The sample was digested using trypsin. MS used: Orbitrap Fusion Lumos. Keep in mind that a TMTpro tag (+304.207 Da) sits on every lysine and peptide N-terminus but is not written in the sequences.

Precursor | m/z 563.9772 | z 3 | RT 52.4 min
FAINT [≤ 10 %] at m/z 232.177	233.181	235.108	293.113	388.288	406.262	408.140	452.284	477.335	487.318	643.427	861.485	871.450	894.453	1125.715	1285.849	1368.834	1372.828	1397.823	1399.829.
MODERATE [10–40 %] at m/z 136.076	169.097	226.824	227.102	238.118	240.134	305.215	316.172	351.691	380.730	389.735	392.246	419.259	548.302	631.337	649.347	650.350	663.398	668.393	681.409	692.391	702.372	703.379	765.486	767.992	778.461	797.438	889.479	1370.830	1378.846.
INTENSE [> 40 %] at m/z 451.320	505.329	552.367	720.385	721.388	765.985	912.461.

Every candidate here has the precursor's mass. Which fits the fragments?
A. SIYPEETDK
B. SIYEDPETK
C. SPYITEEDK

B fits best. The counts of b and y ions that match are 4 for A, 10 for B and 2 for C.

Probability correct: 0.99
Peak identities:
* 451.320 = y1
* 552.367 = y2
* 681.409 = y3
* 778.461 = y4
* 389.735 = y4 2+
* 392.246 = b1
* 505.329 = b2
* 668.393 = b3
* 797.438 = b4
* 912.461 = b5
* 663.398 = y3-H2O
* 380.730 = y4-H2O 2+
* 487.318 = b2-H2O
* 894.453 = b5-H2O
* 477.335 = a2
* 408.140 = int YED
* 136.076 = imm Y
* 305.215 = intact tag